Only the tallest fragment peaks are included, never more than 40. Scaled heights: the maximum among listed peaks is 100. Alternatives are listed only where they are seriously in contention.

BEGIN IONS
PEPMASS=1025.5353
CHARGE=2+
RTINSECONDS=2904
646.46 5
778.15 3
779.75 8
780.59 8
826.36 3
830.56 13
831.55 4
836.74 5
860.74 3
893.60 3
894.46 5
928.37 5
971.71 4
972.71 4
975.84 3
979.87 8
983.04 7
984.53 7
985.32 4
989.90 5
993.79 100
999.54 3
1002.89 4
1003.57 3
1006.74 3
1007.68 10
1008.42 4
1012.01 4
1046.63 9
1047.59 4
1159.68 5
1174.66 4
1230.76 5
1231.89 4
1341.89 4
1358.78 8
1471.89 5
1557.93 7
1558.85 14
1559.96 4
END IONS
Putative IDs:
1. AQMTM[Oxidation]IQAITDALRTELK	more likely than not, 65%
2. AQM[Oxidation]TMIQAITDALRTELK	less likely, 35%
The doubt is over which residue is modified.
Protein: Pyruvate dehydrogenase E1 component subunit beta (pdhB, P21882); Location: 2-19
Fragment ions (best match): {"646.46": "y5", "830.56": "y7", "831.55": "y7 13C", "1046.63": "y9", "1047.59": "y9 13C", "1159.68": "y10", "1230.76": "y11", "1231.89": "y11 13C", "1358.78": "y12", "1471.89": "y13"}

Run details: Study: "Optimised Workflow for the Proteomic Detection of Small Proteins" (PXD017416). The sample material stems from Bacillus subtilis subsp. subtilis str. 168. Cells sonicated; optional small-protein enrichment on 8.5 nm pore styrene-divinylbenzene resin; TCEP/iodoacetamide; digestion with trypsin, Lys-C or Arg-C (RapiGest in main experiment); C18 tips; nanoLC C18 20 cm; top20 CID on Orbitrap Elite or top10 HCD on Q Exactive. Conditions of this sample: strain: 168 trp+; material: cells (intracellular proteins); extract: Lys-C digest; method: LTQ Orbitrap Elite, CID. For digestion, trypsin was used. Note that fragmentation was by CID. MS2 resolution: low (0.5 m/z tolerance).